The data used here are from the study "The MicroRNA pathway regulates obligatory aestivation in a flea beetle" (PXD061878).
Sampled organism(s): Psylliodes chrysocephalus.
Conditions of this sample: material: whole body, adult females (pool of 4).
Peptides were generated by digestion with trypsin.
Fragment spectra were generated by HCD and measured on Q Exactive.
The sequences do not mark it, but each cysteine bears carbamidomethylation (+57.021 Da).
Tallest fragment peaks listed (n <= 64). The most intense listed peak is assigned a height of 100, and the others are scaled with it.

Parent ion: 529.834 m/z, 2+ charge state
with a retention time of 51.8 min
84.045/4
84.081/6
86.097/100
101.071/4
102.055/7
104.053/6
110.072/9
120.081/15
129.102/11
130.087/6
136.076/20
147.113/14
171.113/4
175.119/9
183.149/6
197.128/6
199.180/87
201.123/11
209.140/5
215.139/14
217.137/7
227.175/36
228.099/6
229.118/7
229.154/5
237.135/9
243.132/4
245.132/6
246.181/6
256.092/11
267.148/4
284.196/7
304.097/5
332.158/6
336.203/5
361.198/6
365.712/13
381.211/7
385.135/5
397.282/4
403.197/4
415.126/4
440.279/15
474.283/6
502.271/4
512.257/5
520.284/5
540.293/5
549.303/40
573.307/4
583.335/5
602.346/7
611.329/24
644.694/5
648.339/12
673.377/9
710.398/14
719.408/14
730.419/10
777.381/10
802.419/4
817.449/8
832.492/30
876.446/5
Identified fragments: 147.113 (y1 +K); 381.211 (y3 +YA); 549.303 (y5 +PA); 719.408 (y7 +GI); 832.492 (y8 +L); 227.175 (b2 +LI); 397.282 (b4 +LG); 129.102 (y1-H2O); 130.087 (y1-NH3); 201.123 (y2-NH3); 199.180 (a2); 171.113 (internal LG); 284.196 (internal ILG); 332.158 (internal PAY); 403.197 (internal PAYA); 84.081 (imm(K-NH3)); 86.097 (imm(L/I)); 136.076 (imm(Y))
Leading candidate: LILGIPAYAK
Confidence: 99%
Modifications: none
Molecular formula: C52H87N11O12
Bonds covered: 6 of 9
From protein: GH18 domain-containing protein (PSYICH_LOCUS1738, A0A9P0CGN5)
Position in protein: 249-258
Stretches of unproven order: P6-A7, Y8-A9
Likely interfering peptide: HVVFGAVVEGMDVVK [z=3] - 237.135 (b2); 246.181 (y2); 336.203 (b3); 540.293 (b5); 611.329 (b6); 648.339 (y6); 710.398 (b7); 777.381 (y7); 876.446 (y8)